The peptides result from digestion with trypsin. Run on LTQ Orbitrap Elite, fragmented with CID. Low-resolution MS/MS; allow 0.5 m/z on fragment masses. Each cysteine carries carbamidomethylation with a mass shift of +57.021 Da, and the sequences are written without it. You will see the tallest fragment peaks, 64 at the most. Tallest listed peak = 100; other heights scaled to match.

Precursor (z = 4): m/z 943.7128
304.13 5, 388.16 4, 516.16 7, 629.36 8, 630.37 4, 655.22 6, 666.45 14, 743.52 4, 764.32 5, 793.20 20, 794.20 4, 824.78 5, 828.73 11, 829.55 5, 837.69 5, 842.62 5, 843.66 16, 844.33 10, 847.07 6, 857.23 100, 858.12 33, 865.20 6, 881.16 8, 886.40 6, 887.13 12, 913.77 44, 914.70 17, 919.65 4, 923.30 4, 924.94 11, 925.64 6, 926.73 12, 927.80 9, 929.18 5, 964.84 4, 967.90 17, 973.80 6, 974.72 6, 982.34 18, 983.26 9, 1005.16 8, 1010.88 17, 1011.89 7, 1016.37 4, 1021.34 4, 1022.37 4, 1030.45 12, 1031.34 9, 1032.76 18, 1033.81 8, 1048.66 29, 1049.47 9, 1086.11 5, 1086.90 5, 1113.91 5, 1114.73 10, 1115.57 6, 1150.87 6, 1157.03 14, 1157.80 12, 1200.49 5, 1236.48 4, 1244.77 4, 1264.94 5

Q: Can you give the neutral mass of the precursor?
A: By the relation M = (m/z − 1.00728) × 4, M is 3770.822 Da.

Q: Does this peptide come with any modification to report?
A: No modification to report.

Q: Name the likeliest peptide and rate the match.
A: CVEQIIEKDEGPFYTHLGAGPNVAAIREIMEER, high, 99%

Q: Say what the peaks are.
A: 304.13 -> y2 +ER, 793.20 -> y14²⁺, 828.73 -> y15²⁺ +A, 857.23 -> y16²⁺ +G, 913.77 -> y17²⁺ +L, 982.34 -> y18²⁺ +H, 843.66 -> y23³⁺, 924.94 -> y25³⁺ +DE, 967.90 -> y26³⁺ +K, 1010.88 -> y27³⁺ +E, 743.52 -> b6, 1244.77 -> b10, 1030.45 -> b17²⁺, 1157.03 -> b31³⁺, 844.33 -> a7, 1032.76 -> y19²⁺ or b28³⁺

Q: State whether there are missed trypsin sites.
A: 2 missed: after K8 and R27.

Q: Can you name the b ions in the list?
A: b6, b10, b17 and b31.

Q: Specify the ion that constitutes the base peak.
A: The signal at m/z 857.23 corresponds to y16²⁺, namely the last 16 residues (GAGPNVAAIREIMEER), charge 2+.